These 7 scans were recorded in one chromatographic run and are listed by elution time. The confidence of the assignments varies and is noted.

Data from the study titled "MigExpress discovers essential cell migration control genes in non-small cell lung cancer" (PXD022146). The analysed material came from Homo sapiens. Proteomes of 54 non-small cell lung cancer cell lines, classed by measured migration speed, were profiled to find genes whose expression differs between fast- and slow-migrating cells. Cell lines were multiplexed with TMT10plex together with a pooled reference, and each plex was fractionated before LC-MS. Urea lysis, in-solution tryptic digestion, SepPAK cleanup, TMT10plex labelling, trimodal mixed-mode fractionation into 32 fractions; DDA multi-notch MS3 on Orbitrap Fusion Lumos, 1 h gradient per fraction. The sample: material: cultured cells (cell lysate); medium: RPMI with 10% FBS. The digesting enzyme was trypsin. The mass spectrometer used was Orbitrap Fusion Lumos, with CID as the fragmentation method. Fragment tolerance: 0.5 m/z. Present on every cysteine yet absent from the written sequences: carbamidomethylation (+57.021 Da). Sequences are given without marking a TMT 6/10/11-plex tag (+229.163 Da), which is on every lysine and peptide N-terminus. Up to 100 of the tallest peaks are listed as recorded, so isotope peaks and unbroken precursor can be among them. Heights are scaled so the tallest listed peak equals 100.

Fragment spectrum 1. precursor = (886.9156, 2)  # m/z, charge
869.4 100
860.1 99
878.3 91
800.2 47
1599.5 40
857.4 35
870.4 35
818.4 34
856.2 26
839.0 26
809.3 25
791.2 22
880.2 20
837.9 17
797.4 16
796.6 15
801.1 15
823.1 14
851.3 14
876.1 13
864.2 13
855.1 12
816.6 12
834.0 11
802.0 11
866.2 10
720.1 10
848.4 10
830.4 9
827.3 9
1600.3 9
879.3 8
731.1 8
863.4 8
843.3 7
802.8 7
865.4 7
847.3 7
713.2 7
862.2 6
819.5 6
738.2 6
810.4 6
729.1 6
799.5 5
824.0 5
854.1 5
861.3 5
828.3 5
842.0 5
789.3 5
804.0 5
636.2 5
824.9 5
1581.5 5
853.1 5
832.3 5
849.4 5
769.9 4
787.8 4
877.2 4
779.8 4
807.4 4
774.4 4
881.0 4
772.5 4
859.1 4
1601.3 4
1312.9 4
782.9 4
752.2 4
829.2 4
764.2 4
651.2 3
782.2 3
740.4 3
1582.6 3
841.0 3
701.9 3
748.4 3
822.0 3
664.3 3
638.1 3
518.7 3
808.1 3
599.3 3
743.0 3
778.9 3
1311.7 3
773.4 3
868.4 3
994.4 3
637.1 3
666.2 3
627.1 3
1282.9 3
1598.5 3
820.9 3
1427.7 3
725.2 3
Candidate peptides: unknown
Neutral mass: 1771.817 Da

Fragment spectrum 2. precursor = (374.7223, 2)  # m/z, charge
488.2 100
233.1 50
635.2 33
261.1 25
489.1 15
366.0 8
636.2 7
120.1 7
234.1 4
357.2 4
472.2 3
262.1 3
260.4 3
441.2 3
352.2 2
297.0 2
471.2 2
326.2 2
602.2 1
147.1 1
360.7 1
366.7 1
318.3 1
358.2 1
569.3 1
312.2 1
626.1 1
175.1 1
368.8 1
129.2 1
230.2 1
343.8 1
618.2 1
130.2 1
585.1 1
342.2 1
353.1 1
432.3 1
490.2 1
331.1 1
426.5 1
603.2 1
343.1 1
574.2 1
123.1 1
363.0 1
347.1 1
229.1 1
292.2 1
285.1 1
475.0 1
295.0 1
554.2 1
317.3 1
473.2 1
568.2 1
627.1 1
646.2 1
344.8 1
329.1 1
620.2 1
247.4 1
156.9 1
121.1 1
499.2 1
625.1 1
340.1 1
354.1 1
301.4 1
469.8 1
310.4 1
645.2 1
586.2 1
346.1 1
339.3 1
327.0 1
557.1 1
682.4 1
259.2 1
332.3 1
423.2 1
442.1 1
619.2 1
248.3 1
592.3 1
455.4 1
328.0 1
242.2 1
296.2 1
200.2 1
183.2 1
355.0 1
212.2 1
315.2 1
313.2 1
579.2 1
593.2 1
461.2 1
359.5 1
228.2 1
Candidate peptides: unassigned
Neutral mass: 747.430 Da

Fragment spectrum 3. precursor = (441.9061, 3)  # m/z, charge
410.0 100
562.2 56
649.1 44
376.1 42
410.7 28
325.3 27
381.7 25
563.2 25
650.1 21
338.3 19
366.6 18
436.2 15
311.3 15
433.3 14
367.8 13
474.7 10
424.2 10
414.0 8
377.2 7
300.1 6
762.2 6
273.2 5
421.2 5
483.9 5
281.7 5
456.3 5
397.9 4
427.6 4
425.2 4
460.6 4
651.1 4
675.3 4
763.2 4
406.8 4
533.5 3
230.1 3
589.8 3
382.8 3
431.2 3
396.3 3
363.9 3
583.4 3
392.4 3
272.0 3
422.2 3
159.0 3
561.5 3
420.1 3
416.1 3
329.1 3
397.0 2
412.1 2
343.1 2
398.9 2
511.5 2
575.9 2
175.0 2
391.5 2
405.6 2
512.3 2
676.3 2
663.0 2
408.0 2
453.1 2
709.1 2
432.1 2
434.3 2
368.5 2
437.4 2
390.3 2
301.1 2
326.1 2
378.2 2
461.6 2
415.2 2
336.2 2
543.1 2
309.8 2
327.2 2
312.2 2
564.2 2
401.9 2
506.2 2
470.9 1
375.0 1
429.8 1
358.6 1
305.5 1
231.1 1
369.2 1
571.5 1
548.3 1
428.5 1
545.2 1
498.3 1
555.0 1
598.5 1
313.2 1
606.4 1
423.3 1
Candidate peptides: no confident match
Neutral mass: 1322.696 Da

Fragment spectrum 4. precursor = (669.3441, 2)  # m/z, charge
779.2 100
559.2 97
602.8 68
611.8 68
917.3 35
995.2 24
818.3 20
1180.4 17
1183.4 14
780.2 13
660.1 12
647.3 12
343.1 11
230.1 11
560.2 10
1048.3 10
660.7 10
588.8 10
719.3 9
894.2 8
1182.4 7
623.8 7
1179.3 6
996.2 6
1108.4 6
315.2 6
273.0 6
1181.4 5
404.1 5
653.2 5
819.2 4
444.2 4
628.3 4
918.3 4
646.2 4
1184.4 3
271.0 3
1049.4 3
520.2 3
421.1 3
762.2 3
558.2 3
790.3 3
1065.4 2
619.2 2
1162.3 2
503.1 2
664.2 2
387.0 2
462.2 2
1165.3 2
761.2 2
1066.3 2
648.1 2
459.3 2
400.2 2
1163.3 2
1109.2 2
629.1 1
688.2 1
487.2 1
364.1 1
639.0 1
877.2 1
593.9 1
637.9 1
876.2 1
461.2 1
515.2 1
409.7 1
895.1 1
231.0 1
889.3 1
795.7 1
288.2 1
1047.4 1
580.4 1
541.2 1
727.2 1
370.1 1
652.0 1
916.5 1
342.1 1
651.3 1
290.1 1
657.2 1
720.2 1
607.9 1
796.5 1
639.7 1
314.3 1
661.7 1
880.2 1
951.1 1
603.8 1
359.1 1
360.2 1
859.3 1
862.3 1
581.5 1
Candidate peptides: not identified
Neutral mass: 1336.674 Da

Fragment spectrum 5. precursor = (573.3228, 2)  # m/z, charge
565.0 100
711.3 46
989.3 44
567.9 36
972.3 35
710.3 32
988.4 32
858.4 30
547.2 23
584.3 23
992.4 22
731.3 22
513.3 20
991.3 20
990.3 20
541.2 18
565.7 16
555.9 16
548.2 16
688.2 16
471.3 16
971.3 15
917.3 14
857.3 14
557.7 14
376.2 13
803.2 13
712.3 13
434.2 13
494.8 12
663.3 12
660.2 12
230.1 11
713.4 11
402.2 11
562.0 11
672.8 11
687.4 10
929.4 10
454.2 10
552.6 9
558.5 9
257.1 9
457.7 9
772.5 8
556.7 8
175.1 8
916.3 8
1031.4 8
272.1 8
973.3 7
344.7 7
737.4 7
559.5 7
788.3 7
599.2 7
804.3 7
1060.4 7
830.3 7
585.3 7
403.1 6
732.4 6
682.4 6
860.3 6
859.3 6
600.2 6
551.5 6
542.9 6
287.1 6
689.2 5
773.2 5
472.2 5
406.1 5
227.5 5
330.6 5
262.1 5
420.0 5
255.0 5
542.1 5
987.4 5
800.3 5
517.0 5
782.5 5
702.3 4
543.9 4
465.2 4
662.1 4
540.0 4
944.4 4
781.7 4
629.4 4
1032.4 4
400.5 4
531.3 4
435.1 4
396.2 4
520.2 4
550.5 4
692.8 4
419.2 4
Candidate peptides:
- GFLYFNR 0.80
Neutral mass: 1144.631 Da
Peak assignments: 710.3 -> b4 | 547.2 -> b3 | 971.3 -> b6 | 857.3 -> b5 | 434.2 -> b2 | 175.1 -> y1 | 272.1 -> y2-17 | 599.2 -> y4 | 287.1 -> b1 | 406.1 -> a2 | 435.1 -> b2 iso1 | 419.2 -> y3-17

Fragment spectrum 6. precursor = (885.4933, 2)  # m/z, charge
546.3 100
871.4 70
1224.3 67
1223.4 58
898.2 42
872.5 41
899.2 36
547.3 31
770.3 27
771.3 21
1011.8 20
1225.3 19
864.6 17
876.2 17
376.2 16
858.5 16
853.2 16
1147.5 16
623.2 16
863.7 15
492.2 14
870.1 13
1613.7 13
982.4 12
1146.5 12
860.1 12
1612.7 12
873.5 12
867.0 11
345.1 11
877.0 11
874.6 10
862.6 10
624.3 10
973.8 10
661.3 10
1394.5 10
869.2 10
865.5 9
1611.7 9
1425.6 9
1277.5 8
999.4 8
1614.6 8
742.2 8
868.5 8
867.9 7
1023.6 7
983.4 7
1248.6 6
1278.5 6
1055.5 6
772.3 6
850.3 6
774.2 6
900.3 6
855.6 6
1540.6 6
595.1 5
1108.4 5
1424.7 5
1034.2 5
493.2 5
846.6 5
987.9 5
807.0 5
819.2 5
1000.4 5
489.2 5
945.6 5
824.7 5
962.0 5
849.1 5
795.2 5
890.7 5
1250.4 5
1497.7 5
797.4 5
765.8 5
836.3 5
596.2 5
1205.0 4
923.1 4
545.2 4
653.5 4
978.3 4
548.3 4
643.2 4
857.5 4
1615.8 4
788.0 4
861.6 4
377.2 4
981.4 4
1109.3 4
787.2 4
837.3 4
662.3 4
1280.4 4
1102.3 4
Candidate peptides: unknown
Neutral mass: 1768.972 Da

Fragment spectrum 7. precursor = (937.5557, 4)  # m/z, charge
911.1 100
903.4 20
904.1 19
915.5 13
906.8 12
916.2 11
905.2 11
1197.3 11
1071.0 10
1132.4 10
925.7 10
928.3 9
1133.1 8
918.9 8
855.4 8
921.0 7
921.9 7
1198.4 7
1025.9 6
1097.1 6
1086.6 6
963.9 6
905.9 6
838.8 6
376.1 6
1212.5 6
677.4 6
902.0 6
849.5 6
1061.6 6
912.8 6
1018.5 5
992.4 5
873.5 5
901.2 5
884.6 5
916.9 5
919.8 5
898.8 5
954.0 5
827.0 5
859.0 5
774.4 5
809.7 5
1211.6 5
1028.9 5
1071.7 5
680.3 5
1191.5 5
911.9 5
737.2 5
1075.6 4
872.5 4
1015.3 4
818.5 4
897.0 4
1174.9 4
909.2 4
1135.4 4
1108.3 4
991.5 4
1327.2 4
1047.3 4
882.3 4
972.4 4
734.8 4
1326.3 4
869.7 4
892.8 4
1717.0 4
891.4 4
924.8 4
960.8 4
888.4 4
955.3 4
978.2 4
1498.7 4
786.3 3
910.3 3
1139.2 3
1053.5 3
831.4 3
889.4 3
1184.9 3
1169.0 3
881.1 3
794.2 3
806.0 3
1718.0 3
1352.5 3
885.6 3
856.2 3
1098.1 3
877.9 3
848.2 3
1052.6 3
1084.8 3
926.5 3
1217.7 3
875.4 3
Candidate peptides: no reliable match
Neutral mass: 3746.194 Da